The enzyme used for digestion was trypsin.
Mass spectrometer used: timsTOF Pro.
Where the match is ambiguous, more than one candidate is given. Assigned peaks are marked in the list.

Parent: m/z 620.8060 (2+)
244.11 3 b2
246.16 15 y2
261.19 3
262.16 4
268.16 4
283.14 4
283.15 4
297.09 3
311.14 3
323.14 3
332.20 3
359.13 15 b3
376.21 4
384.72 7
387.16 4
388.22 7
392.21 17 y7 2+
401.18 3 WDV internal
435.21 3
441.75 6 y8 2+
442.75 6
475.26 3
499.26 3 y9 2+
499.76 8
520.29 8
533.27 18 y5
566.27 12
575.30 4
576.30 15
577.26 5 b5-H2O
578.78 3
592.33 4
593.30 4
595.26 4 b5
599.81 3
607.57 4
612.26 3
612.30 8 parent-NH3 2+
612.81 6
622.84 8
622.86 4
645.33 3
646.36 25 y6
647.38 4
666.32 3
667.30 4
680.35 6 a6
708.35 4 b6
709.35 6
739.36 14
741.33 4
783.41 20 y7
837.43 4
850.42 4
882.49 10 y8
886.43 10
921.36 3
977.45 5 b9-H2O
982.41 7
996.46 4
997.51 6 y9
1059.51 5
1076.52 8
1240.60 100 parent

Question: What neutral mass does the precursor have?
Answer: Result 1239.597 Da; calc: (m/z − 1.00728) × 2.

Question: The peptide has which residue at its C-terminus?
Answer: R, arginine.

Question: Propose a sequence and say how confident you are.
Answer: GWDVHLATDAR, secure, 99%

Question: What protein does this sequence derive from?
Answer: UDP-N-acetylglucosamine--N-acetylmuramyl-(pentapeptide) pyrophosphoryl-undecaprenol N-acetylglucosamine transferase (murG, Q57C78), residues 35 to 45.

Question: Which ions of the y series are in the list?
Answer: y2, y5, y6, y7, y8 and y9.

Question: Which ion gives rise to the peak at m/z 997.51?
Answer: m/z 997.51 represents y9, namely the last 9 residues (DVHLATDAR), charge 1+.